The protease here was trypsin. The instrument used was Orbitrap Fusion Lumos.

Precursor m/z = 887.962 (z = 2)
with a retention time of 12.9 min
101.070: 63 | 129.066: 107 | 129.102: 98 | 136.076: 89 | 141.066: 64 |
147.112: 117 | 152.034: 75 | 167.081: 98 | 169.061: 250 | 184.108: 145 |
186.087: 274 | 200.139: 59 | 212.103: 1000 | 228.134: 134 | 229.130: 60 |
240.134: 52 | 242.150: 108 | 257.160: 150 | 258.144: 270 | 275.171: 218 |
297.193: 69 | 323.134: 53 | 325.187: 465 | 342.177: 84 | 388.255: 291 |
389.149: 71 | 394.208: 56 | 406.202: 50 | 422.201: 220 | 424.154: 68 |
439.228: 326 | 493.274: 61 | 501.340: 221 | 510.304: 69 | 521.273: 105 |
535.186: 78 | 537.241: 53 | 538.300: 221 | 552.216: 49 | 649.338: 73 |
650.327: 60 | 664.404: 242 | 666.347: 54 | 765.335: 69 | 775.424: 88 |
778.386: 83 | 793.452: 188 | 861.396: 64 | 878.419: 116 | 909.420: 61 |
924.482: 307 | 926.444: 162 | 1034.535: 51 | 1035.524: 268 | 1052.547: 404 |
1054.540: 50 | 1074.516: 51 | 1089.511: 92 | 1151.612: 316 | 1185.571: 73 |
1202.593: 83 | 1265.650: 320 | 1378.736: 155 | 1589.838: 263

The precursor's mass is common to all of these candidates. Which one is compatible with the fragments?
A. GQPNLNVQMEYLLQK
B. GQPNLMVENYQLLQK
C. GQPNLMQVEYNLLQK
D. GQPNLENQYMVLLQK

A = GQPNLNVQMEYLLQK. b and y ions matched: 13 for A, 8 for B, 8 for C and 8 for D.

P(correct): 0.99
Fragment assignments: 101.070 = immonium Q; 129.102 = y1-H2O; 136.076 = immonium Y; 147.112 = y1; 169.061 = b2-NH3; 184.108 = PN-CO internal; 186.087 = b2; 200.139 = NL-CO internal; 212.103 = PN internal; 228.134 = NL internal; 242.150 = LQ internal; 257.160 = y2-H2O; 258.144 = y2-NH3; 275.171 = y2; 325.187 = PNL internal; 342.177 = NLN internal; 388.255 = y3; 389.149 = QME internal; 424.154 = MEY internal; 439.228 = PNLN internal; 501.340 = y4; 537.241 = MEYL internal; 538.300 = PNLNV internal; 552.216 = QMEY internal; 664.404 = y5; 775.424 = y6-H2O; 793.452 = y6; 924.482 = y7; 1034.535 = y8-H2O; 1035.524 = y8-NH3; 1052.547 = y8; 1151.612 = y9; 1265.650 = y10; 1378.736 = y11; 1589.838 = y13